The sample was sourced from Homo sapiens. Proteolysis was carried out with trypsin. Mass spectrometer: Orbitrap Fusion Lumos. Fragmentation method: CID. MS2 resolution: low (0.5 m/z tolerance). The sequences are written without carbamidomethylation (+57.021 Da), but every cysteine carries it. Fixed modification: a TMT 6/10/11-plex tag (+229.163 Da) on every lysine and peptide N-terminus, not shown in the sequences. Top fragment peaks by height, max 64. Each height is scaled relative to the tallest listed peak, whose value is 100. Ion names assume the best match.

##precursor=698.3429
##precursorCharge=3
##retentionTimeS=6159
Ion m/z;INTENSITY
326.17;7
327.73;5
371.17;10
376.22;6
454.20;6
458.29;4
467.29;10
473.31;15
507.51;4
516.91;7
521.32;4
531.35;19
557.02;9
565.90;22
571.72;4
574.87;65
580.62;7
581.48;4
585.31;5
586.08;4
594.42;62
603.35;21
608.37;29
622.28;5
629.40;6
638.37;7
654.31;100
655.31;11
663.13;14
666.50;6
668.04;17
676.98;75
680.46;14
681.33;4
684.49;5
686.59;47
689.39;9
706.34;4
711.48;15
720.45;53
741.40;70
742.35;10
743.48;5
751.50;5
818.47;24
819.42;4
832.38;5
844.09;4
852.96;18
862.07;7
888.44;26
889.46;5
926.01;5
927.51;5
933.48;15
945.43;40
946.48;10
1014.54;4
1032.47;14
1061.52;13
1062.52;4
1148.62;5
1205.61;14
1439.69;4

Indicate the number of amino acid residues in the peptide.
18 residues in total.

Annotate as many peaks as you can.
[(371.17, "y3 +QSH"), (654.31, "y6 +PSV"), (327.73, "y6++"), (741.40, "y7 +S"), (888.44, "y8 +F"), (945.43, "y9 +G"), (473.31, "y9++"), (1032.47, "y10 +S"), (516.91, "y10++"), (638.37, "y12++ +DQ"), (521.32, "b3 +FGS"), (608.37, "b4 +S"), (818.47, "b6 +PL"), (933.48, "b7 +D"), (467.29, "b7++"), (1061.52, "b8 +Q"), (531.35, "b8++"), (1148.62, "b9 +S"), (574.87, "b9++"), (1205.61, "b10 +G"), (603.35, "b10++"), (676.98, "b11++ +F"), (1439.69, "b12 +S"), (720.45, "b12++"), (862.07, "b15++ +PSV"), (926.01, "b16++ +Q"), (927.51, "y9-H2O"), (1014.54, "y10-H2O"), (571.72, "y11-H2O++"), (629.40, "y12-H2O++"), (565.90, "b9-H2O++"), (594.42, "b10-H2O++"), (668.04, "b11-H2O++"), (711.48, "b12-H2O++"), (852.96, "b15-H2O++"), (655.31, "y6 13C"), (742.35, "y7 13C"), (819.42, "b6 13C"), (889.46, "y8 13C"), (946.48, "y9 13C"), (1062.52, "b8 13C")]

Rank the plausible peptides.
FGSSPLDQSGFSPSVQSH
Assignment confidence: almost certain, 99%

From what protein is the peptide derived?
RNA-binding protein 7 (RBM7, Q9Y580), residues 160 to 177.

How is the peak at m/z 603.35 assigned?
The signal at m/z 603.35 corresponds to b10++, namely the first 10 residues (FGSSPLDQSG), charge 2+.

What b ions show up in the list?
b3, b4, b6, b7, b8, b9, b10, b11, b12, b15 and b16.

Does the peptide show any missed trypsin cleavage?
Missed cleavages: none.